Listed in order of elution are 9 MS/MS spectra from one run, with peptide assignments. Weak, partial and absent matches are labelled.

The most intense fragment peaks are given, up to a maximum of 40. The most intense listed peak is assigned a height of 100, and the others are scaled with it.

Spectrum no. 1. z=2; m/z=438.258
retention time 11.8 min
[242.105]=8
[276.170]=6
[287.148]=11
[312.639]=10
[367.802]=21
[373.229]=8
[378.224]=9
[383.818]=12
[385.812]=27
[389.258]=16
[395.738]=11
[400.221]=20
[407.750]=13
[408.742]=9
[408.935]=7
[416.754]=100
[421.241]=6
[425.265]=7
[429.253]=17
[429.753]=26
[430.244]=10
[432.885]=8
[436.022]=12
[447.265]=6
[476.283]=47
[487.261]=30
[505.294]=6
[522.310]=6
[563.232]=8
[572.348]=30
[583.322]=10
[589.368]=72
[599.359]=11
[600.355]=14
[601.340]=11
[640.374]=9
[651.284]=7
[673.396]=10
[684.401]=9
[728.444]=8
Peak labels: y2 = 276.170, y3 = 389.258, y4 = 476.283, y5 = 589.368, b2 = 287.148, b4 = 487.261, b5 = 600.355, y5-NH3 = 572.348, y6-NH3 = 728.444, b5-NH3 = 583.322, p-H2O++ = 429.253, p-NH3++ = 429.753
Top hit: [+43.0058]-SRLSITR
Match probability: 75%
Lower-ranked matches: [+43.0058]-SRISITR [10%]
Observed mass: 874.501 Da

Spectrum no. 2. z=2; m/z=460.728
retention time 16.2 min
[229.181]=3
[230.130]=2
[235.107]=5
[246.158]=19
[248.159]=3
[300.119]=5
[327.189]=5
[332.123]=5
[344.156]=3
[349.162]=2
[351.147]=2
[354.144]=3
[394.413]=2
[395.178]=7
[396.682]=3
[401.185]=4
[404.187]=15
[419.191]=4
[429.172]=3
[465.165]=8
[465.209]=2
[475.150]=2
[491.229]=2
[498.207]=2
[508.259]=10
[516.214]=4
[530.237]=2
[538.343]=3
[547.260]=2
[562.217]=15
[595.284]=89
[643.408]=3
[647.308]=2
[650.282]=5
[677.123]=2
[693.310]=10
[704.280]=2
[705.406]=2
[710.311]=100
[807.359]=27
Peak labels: y2 = 246.158, y4 = 508.259, y5 = 595.284, y6 = 710.311, y7 = 807.359, y7++ = 404.187, y3-NH3 = 344.156, y4-NH3 = 491.229, y7-H2O++ = 395.178, int(SF) = 235.107, int(PDS) = 300.119, int(DSFD) = 465.165, int(PDSFD) = 562.217
Top hit: LPDSFDAR
Match probability: 99%
Lower-ranked matches: none in contention
PTMs: none
Backbone bonds with an ion: 5 of 7
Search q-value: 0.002
Observed mass: 919.441 Da
Residues whose order the peaks leave open: F5-D6, A7-R8

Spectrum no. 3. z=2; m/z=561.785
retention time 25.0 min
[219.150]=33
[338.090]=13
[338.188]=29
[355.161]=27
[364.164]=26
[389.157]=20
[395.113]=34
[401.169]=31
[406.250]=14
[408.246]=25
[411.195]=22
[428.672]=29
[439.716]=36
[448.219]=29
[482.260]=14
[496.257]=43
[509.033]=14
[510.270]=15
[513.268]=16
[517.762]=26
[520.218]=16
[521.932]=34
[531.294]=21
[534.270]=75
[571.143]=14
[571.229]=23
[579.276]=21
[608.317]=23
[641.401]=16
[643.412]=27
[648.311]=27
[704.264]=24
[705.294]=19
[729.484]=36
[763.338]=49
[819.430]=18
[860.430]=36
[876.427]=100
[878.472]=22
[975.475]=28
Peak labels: y3 = 364.164, y5 = 534.270, y6 = 648.311, y7 = 763.338, y8 = 876.427, a2 = 219.150
Top hit: FVLDNGLC[+57.0215]GK
Match probability: 99%
Lower-ranked matches: none in contention
PTMs: carbamidomethylation on C8
Backbone bonds with an ion: 5 of 9
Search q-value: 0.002
Observed mass: 1121.555 Da
Residues whose order the peaks leave open: F1-V2, G6-L7, C8-K10

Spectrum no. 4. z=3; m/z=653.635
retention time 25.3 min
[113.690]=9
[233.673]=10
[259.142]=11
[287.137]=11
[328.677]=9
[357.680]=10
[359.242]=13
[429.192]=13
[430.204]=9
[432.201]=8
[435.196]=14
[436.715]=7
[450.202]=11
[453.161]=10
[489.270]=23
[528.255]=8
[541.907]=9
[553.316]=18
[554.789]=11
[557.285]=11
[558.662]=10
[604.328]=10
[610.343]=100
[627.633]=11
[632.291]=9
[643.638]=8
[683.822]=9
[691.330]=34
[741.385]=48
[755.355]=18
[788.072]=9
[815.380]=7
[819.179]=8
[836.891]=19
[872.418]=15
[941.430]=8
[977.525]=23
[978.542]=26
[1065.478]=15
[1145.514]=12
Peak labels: y3 = 359.242, y5 = 553.316, y6 = 610.343, y7 = 741.385, y8 = 872.418, y8++ = 436.715, y11 = 1145.514, y13++ = 691.330, y14++ = 755.355, y15++ = 836.891, b3 = 287.137, b4 = 450.202, b9-NH3 = 941.430, a3 = 259.142, int(YQH) = 429.192, int(VYQH) = 528.255
Top hit: [+43.0058]-SGVYQHVSGEMMGGHAIR
Match probability: 85%
Lower-ranked matches: none in contention
PTMs: carbamylation on the N-terminus
Backbone bonds with an ion: 9 of 17
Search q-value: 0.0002
Observed mass: 1957.883 Da
Residues whose order the peaks leave open: S1-V3, H6-V7, S8-E10, G14-H15, A16-R18

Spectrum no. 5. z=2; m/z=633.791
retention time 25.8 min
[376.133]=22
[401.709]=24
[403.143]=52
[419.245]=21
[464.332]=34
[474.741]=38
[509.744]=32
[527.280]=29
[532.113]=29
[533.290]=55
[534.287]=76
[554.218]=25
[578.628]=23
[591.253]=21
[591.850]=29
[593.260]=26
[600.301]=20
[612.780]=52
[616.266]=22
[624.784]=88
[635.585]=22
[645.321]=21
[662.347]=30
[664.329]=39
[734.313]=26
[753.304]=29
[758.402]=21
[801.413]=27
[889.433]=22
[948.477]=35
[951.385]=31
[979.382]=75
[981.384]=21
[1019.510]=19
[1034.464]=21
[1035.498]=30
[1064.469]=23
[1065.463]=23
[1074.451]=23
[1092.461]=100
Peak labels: no assignments
Top hit: no confident match
Observed mass: 1265.567 Da

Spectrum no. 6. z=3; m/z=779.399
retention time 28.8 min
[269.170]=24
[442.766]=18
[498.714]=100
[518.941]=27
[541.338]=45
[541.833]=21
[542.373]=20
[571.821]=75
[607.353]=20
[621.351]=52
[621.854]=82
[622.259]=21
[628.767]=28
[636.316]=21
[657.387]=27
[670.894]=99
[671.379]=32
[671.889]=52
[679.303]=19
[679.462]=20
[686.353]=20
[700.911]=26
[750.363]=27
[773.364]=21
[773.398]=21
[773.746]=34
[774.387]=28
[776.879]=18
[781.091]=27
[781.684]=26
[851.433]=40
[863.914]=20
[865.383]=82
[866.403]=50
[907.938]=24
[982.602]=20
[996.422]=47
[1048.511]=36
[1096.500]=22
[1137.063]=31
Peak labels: y5 = 636.316, y6 = 750.363, y7 = 865.383, y8 = 996.422, y8++ = 498.714, y13++ = 776.879, b6 = 671.379, b9 = 982.602, b10++ = 541.338, b11++ = 621.351, b12++ = 670.894, p-H2O+++ = 773.398
Top hit: KLEDGKLVVVC[+57.0215]VMN[+0.9840]NVTC[+57.0215]TR
Match probability: 80%
Lower-ranked matches: KLEDGKLVVVC[+57.0215]VMNN[+0.9840]VTC[+57.0215]TR [10%]
Observed mass: 2335.175 Da

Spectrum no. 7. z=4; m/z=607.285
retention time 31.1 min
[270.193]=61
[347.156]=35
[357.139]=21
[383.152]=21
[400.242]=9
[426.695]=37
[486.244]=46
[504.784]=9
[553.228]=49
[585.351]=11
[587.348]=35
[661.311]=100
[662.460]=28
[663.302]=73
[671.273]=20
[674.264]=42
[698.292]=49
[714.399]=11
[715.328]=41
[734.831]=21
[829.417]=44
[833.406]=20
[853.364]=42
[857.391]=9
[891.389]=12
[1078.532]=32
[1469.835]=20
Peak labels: y4 = 486.244, y6 = 715.328, y7++ = 426.695, y12++ = 661.311, y13++ = 734.831, b2 = 270.193, b5 = 585.351, b6 = 714.399, b7 = 829.417, y6-NH3 = 698.292, b3-NH3 = 400.242
Top hit: LRFPAEDEFPDLSGHNN[+0.9840]HMAK
Match probability: 60%
Lower-ranked matches: LRFPAEDEFPDLSGHN[+0.9840]NHMAK [25%]
Observed mass: 2425.111 Da

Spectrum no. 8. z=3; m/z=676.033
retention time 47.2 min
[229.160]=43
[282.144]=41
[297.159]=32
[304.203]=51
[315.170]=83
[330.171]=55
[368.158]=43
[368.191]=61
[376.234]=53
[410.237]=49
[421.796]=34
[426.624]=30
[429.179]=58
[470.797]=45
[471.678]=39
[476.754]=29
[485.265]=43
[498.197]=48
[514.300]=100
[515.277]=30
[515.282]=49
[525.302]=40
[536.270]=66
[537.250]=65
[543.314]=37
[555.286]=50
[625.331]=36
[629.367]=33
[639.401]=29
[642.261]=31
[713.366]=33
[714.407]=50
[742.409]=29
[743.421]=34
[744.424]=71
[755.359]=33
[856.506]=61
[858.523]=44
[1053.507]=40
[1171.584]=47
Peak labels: y5 = 543.314, y7 = 743.421, y8 = 856.506, b4 = 429.179, b11++ = 536.270, b15++ = 742.409, y5-H2O = 525.302, b11-H2O = 1053.507
Top hit: C[+39.9949]TLAEKLGGSAVISLEGKPL
Match probability: 35%
Lower-ranked matches: none in contention
Observed mass: 2025.077 Da

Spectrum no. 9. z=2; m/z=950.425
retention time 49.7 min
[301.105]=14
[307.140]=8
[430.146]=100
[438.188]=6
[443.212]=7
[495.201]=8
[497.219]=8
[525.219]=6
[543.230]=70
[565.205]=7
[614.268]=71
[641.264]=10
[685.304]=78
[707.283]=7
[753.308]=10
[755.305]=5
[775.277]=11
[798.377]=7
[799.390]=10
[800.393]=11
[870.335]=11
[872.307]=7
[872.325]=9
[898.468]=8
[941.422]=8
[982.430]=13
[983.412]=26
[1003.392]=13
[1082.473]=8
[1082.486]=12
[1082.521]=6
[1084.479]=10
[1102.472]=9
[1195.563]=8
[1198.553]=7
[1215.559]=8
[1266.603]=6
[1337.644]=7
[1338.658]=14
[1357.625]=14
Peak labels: y2 = 307.140, y3 = 438.188, y4 = 495.201, y7 = 753.308, y13 = 1337.644, y5-NH3 = 565.205, y10-NH3++ = 525.219, y13 isotope = 1338.658
Top hit: SDDELSALVVDNGSGMC[+57.0215]K selected as M+3
Match probability: 55%
Lower-ranked matches: none in contention
Observed mass: 1898.835 Da (M+3 peak)

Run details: The sample was obtained from Ovis aries. Tissue homogenised in T-PER with protease inhibitors, acetone precipitation, urea, DTT/iodoacetamide, trypsin digestion, stage-tip desalting; label-free shotgun UHPLC-MS/MS on timsTOF Pro. Protein cleavage by trypsin. Spectra from timsTOF Pro.